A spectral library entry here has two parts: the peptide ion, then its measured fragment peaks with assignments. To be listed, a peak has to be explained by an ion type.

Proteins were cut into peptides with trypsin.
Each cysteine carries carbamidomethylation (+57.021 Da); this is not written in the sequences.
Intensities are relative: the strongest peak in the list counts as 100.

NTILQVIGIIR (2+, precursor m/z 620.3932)
Masse 86.096, Int. 100 [immonium L/I]
Masse 87.055, Int. 2 [a1]
Masse 101.071, Int. 7 [immonium Q]
Masse 171.112, Int. 2 [internal IG]
Masse 175.119, Int. 16 [y1]
Masse 187.144, Int. 7 [internal TI-CO]
Masse 188.103, Int. 28 [a2]
Masse 198.087, Int. 37 [b2-H2O]
Masse 199.072, Int. 1 [b2-NH3]
Masse 199.181, Int. 9 [internal IL-CO]
Masse 215.138, Int. 4 [internal TI]
Masse 216.098, Int. 46 [b2]
Masse 227.175, Int. 5 [internal IL]
Masse 242.150, Int. 9 [internal LQ]
Masse 271.176, Int. 2 [y2-NH3]
Masse 288.203, Int. 6 [y2]
Masse 301.185, Int. 8 [a3]
Masse 311.171, Int. 31 [b3-H2O]
Masse 312.151, Int. 2 [b3-NH3]
Masse 329.182, Int. 23 [b3]
Masse 341.218, Int. 4 [internal LQV]
Masse 355.232, Int. 4 [internal ILQ]
Masse 401.287, Int. 4 [y3]
Masse 424.254, Int. 1 [b4-H2O]
Masse 441.282, Int. 2 [y4-NH3]
Masse 442.265, Int. 4 [b4]
Masse 454.303, Int. 1 [internal ILQV]
Masse 458.309, Int. 27 [y4]
Masse 554.367, Int. 2 [y5-NH3]
Masse 571.392, Int. 36 [y5]
Masse 669.390, Int. 1 [b6]
Masse 670.461, Int. 36 [y6]
Masse 781.495, Int. 7 [y7-NH3]
Masse 798.518, Int. 57 [y7]
Masse 911.604, Int. 79 [y8]
Masse 1024.687, Int. 22 [y9]
Match confidence: 99%

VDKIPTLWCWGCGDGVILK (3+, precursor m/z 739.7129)
Masse 159.092, Int. 100 [immonium W]
Masse 171.113, Int. 2 [internal PT-CO]
Masse 181.097, Int. 8 [internal PT-H2O]
Masse 185.165, Int. 51 [internal VI-CO]
Masse 187.143, Int. 5 [y3^2+]
Masse 199.108, Int. 6 [internal PT]
Masse 211.144, Int. 3 [internal IP]
Masse 213.159, Int. 30 [internal VI]
Masse 215.102, Int. 3 [b2]
Masse 215.138, Int. 3 [internal TL]
Masse 244.130, Int. 5 [internal DK]
Masse 260.197, Int. 21 [y2]
Masse 270.181, Int. 4 [internal GVI]
Masse 294.180, Int. 7 [internal IPT-H2O]
Masse 312.192, Int. 6 [internal IPT]
Masse 319.121, Int. 13 [internal WC-CO]
Masse 343.199, Int. 7 [b3]
Masse 347.117, Int. 14 [internal WC]
Masse 357.214, Int. 6 [internal DKI]
Masse 373.281, Int. 16 [y3]
Masse 385.208, Int. 4 [internal DGVI]
Masse 404.140, Int. 6 [internal CWG]
Masse 438.270, Int. 5 [b4-H2O]
Masse 456.280, Int. 29 [b4]
Masse 498.274, Int. 5 [internal PTLW]
Masse 529.372, Int. 21 [y5]
Masse 650.330, Int. 4 [b10^2+]
Masse 654.386, Int. 4 [b6]
Masse 658.304, Int. 5 [internal PTLWC]
Masse 701.422, Int. 23 [y7]
Masse 749.451, Int. 6 [b7-H2O]
Masse 767.473, Int. 11 [b7]
Masse 861.452, Int. 16 [y8]
Masse 918.473, Int. 54 [y9]
Masse 953.543, Int. 7 [b8]
Masse 1104.553, Int. 32 [y10]
Masse 1264.584, Int. 23 [y11]
Match confidence: 99%

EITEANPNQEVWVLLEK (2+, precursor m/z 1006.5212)
Masse 147.113, Int. 13 [y1]
Masse 183.077, Int. 6 [internal EA-H2O]
Masse 201.087, Int. 6 [internal EA]
Masse 203.103, Int. 14 [internal TE-CO]
Masse 212.103, Int. 8 [internal NP]
Masse 213.087, Int. 14 [internal TE-H2O]
Masse 215.139, Int. 42 [a2]
Masse 225.124, Int. 11 [b2-H2O]
Masse 231.097, Int. 50 [internal TE]
Masse 243.133, Int. 21 [b2]
Masse 258.143, Int. 16 [y2-H2O]
Masse 276.155, Int. 17 [y2]
Masse 286.155, Int. 5 [internal VW]
Masse 297.118, Int. 6 [internal EAN-H2O]
Masse 302.134, Int. 37 [internal TEA]
Masse 315.130, Int. 8 [internal EAN]
Masse 326.171, Int. 37 [b3-H2O]
Masse 340.162, Int. 15 [internal PNQ]
Masse 344.182, Int. 12 [b3]
Masse 357.178, Int. 7 [internal QEV]
Masse 389.238, Int. 26 [y3]
Masse 416.176, Int. 8 [internal TEAN]
Masse 455.213, Int. 22 [b4-H2O]
Masse 469.204, Int. 19 [internal PNQE]
Masse 473.225, Int. 12 [b4]
Masse 502.322, Int. 38 [y4]
Masse 516.267, Int. 5 [a5]
Masse 526.249, Int. 14 [b5-H2O]
Masse 544.261, Int. 14 [b5]
Masse 568.273, Int. 19 [internal PNQEV]
Masse 601.392, Int. 19 [y5]
Masse 641.281, Int. 7 [b6-NH3]
Masse 658.302, Int. 3 [b6]
Masse 754.350, Int. 13 [internal PNQEVW]
Masse 787.469, Int. 36 [y6]
Masse 886.541, Int. 14 [y7]
Masse 1015.580, Int. 12 [y8]
Masse 1143.645, Int. 14 [y9]
Masse 1225.581, Int. 4 [b11]
Masse 1257.685, Int. 12 [y10]
Masse 1337.726, Int. 5 [y11-NH3]
Masse 1338.716, Int. 6 [y11-NH3 isotope]
Masse 1354.734, Int. 100 [y11]
Masse 1468.772, Int. 30 [y12]
Masse 1539.823, Int. 10 [y13]
Masse 1540.810, Int. 13 [y13 isotope]
Match confidence: 99%

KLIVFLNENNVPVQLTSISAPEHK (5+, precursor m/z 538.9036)
Masse 197.128, Int. 39 [internal VP]
Masse 214.155, Int. 22 [internal QL-CO]
Masse 226.082, Int. 15 [internal NE-H2O]
Masse 228.134, Int. 23 [internal LN]
Masse 229.094, Int. 19 [internal NN]
Masse 242.149, Int. 13 [internal QL]
Masse 242.186, Int. 6 [b2]
Masse 244.092, Int. 23 [internal NE]
Masse 247.144, Int. 6 [internal VF]
Masse 266.160, Int. 15 [y2-H2O]
Masse 284.172, Int. 47 [y2]
Masse 325.187, Int. 74 [internal PVQ]
Masse 328.162, Int. 7 [internal NNV]
Masse 337.260, Int. 17 [b3-H2O]
Masse 355.270, Int. 29 [b3]
Masse 360.227, Int. 8 [internal IVF]
Masse 364.160, Int. 13 [internal PEH]
Masse 426.342, Int. 7 [a4]
Masse 438.270, Int. 17 [internal PVQL]
Masse 454.339, Int. 70 [b4]
Masse 472.179, Int. 15 [internal NENN]
Masse 492.256, Int. 11 [y4-H2O]
Masse 510.268, Int. 100 [y4]
Masse 573.414, Int. 18 [a5]
Masse 581.304, Int. 27 [y5]
Masse 601.407, Int. 94 [b5]
Masse 668.336, Int. 89 [y6]
Masse 714.501, Int. 26 [b6]
Masse 781.424, Int. 30 [y7]
Masse 868.450, Int. 50 [y8]
Masse 957.574, Int. 7 [b8]
Masse 969.499, Int. 56 [y9]
Masse 1071.623, Int. 14 [b9]
Masse 1082.598, Int. 23 [y10]
Masse 1193.614, Int. 6 [y11-NH3]
Masse 1194.624, Int. 6 [y11-NH3 isotope]
Masse 1210.647, Int. 16 [y11]
Match confidence: 99%

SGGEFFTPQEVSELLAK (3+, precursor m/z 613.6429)
Masse 129.102, Int. 89 [y1-H2O]
Masse 130.086, Int. 19 [y1-NH3]
Masse 145.061, Int. 34 [b2]
Masse 147.113, Int. 42 [y1]
Masse 202.083, Int. 26 [b3]
Masse 218.150, Int. 33 [y2]
Masse 244.093, Int. 21 [internal GGE]
Masse 331.127, Int. 44 [b4]
Masse 331.235, Int. 27 [y3]
Masse 355.161, Int. 40 [internal PQE]
Masse 478.196, Int. 29 [b5]
Masse 660.389, Int. 100 [y6]
Masse 759.468, Int. 63 [y7]
Masse 888.506, Int. 89 [y8]
Masse 999.541, Int. 25 [y9-NH3]
Match confidence: 99%